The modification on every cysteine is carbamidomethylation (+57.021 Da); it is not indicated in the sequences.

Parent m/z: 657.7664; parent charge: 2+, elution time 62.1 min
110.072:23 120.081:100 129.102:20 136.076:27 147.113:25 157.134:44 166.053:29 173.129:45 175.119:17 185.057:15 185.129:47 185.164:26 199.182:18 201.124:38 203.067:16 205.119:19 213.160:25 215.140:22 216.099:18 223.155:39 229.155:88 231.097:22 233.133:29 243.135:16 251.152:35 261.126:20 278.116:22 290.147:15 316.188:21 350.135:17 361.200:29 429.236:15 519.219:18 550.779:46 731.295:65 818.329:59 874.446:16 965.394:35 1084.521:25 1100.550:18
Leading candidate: SDFFSPDNDDR
Confidence in the match: 99%
Other candidates: none in contention
Modified residues: none; Theoretical neutral mass: 1313.5160 Da; Error: +1.7 ppm; Intensity explained: 29%; Cleavages seen: 7 of 10; Organism: Danio rerio; Measured neutral mass: 1313.518 Da; Residues the ladder does not order: S1-D2, P6-D7, N8-D9
Peaks accounted for:
* 120.081 = imm F
* 731.295 = y6
* 818.329 = y7
* 965.394 = y8
* 519.219 = y4
* 175.119 = y1
* 350.135 = b3
* 203.067 = b2
* 290.147 = y2
* 185.057 = b2-H2O

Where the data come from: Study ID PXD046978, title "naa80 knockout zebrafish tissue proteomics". Source organism: Danio rerio. Tissue lysis in NP-40 buffer, reduction/alkylation, protein aggregation capture on magnetic beads, trypsin/LysC digestion, C18 desalting; nanoLC 50 cm C18, 195 min gradient, Orbitrap Exploris 480 DDA Top15 HCD. The proteins were cleaved with trypsin. The peptide ions were fragmented by HCD; the mass spectrometer was Orbitrap Exploris 480.